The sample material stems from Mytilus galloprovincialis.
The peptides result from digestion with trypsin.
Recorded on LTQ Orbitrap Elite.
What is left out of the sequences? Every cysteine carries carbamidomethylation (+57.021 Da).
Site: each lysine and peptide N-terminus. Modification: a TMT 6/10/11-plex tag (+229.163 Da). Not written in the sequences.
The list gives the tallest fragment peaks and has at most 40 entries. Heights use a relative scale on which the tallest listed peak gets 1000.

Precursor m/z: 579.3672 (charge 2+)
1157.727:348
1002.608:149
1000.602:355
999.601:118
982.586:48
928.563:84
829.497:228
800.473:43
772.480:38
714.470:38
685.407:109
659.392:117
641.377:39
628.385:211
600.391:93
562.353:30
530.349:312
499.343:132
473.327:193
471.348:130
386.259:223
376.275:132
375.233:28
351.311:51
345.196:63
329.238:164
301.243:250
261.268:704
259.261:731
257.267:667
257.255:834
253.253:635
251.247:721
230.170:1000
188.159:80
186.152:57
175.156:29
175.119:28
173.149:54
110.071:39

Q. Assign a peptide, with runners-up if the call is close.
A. VGLEGPK
Confidence: 0.99

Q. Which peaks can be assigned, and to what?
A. 230.17 = tag ion, 301.24 = a1, 329.24 = b1, 376.28 = y1, 386.26 = b2, 471.35 = a3, 473.33 = y2, 499.34 = b3, 530.35 = y3, 600.39 = a4, 628.39 = b4, 641.38 = y4-H2O, 659.39 = y4, 685.41 = b5, 772.48 = y5, 829.50 = y6, 1157.73 = parent